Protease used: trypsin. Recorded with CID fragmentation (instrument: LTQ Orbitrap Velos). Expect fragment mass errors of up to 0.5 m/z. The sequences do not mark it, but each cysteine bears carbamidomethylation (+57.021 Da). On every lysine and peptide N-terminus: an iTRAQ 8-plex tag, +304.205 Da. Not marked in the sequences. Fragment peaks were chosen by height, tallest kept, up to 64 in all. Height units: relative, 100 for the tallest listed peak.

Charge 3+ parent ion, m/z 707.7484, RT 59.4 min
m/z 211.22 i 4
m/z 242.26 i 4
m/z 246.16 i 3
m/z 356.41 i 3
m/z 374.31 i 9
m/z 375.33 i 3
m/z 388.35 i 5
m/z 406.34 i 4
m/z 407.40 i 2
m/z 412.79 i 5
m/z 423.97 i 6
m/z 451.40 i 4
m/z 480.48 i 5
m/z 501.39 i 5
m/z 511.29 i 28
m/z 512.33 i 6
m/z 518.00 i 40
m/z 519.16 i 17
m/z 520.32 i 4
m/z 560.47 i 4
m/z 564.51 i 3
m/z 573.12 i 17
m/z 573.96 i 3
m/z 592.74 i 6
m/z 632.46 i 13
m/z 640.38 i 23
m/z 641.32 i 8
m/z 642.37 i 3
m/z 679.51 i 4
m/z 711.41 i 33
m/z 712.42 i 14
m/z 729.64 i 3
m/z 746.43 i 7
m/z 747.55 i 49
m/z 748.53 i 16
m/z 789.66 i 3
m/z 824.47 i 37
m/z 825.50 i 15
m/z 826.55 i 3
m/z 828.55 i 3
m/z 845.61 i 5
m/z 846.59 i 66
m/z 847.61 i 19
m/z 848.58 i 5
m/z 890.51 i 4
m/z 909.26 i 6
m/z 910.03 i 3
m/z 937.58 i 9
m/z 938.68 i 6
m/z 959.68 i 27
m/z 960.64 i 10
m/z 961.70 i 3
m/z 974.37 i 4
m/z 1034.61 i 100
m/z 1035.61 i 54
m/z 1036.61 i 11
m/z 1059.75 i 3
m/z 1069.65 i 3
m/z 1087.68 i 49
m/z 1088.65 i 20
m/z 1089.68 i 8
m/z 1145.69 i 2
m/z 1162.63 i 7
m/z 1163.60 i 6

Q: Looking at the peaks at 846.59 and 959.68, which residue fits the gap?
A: The step is 113.09; leucine or isoleucine (L/I) has residue mass 113.08 and matches it.

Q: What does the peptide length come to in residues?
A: Residues: 16.

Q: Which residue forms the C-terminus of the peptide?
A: Arginine, written R.

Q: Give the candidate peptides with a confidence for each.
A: TLIDVLQPLIAEHQAR [firm]

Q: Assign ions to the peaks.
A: 246.16: y2+ | 374.31: y3+ | 511.29: y4+ | 640.38: y5+ | 711.41: y6+ | 824.47: y7+ | 412.79: y7++ | 937.58: y8+ | 1034.61: y9+ | 518.00: y9++ | 1162.63: y10+ | 406.34: b1+ | 632.46: b3+ | 747.55: b4+ | 846.59: b5+ | 959.68: b6+ | 1087.68: b7+ | 1145.69: y10-NH3+ | 501.39: b2-H2O+ | 828.55: b5-H2O+ | 1059.75: a7+ | 573.12: y10-H2O++ or y15+++ | 375.33: y3+ iso1 | 512.33: y4+ iso1 | 641.32: y5+ iso1 | 712.42: y6+ iso1 | 748.53: b4+ iso1 | 825.50: y7+ iso1 | 847.61: b5+ iso1 | 960.64: b6+ iso1 | 1035.61: y9+ iso1 | 1088.65: b7+ iso1 | 1163.60: y10+ iso1

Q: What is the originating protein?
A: Tryptophan--tRNA ligase, cytoplasmic (Wars1, Q6P7B0, Rattus norvegicus), residues 437 to 452.

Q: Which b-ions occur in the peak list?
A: b1, b3, b4, b5, b6 and b7.